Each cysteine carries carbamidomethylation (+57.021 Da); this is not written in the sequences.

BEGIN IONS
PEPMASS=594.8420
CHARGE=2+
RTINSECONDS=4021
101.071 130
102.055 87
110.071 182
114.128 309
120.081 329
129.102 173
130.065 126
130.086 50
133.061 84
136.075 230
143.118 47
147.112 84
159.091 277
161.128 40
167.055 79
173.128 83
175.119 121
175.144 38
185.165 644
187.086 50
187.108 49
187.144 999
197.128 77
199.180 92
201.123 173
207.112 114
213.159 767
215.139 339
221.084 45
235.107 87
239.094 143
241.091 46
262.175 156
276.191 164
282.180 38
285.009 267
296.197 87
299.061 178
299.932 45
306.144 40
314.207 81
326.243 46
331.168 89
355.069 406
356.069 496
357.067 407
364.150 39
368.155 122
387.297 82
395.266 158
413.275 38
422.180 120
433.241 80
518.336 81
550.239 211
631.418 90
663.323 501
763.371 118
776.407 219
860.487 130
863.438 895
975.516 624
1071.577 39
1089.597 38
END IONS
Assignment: VLISILQSCR
Match probability: 99%
Modifications: only the fixed ones
Calculated monoisotopic mass: 1187.6696 Da
Explained intensity: 33%
Bonds covered: 8 of 9
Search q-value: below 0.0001
Neutral mass: 1187.669 Da
Stretches of unproven order: S8-C9
Explained peaks:
101.07 → immonium Q
175.12 → y1
185.17 → a2
213.16 → b2
296.20 → internal LIS-H2O
314.21 → internal LIS
326.24 → b3
395.27 → b4-H2O
413.28 → b4
422.18 → y3
550.24 → y4
663.32 → y5
776.41 → y6
863.44 → y7
1089.60 → y9

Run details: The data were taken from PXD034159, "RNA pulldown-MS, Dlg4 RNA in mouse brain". The sample analysed here came from Mus musculus. Sample conditions: material: brain lysate; extract: RNA pulldown eluate (biotin elution). Digestion was done with trypsin. Acquired on Q Exactive HF.